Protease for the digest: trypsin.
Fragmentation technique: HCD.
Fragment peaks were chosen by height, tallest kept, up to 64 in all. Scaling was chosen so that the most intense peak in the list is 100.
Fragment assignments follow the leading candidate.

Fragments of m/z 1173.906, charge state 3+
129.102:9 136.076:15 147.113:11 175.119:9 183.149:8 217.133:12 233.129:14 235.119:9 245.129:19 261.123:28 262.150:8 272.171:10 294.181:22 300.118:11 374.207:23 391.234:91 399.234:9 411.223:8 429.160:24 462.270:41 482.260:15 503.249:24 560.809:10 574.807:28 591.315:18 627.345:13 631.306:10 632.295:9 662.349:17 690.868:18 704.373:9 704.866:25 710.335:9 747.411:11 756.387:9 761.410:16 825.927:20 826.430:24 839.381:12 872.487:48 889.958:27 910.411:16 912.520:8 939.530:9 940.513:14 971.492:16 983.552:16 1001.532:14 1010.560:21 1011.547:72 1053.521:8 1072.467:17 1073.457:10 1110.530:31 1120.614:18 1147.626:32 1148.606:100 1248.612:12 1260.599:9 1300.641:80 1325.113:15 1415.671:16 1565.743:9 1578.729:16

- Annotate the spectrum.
  y1 at 147.11; y2 at 294.18; y3 at 391.23; y4 at 462.27; y5 at 591.32; y6 at 662.35; y8 at 872.49; y9 at 1001.53; y12 at 1300.64; y13 at 1415.67; y14 at 1578.73; b3 at 399.23; b5 at 627.35; b6 at 756.39; b8 at 940.51; b9 at 1011.55; b10 at 1148.61; b10++ at 574.81; b12++ at 704.87; b13++ at 761.41; b14++ at 825.93; b15++ at 889.96; b16++ at 971.49; b18++ at 1110.53; y1-H2O at 129.10; y3-NH3 at 374.21; a8 at 912.52; a9 at 983.55; a10 at 1120.61; int PF-CO at 217.13; int PY-CO at 233.13; int HP at 235.12; int PF at 245.13; int PY at 261.12; int DPS at 300.12; int EPIA at 411.22; int PSDE at 429.16; int PIAEA at 482.26; int PYLE at 503.25; int PYLEQ at 631.31; Imm-Y at 136.08; b14++ M+1 at 826.43

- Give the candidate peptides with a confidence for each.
  * RIEVEQ(+0.98)ALAHPYLEQYYDPSDEPIAEAPFK - confident

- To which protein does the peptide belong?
  Mitogen-activated protein kinase 1 (MAPK1, P28482), residues 301 to 330.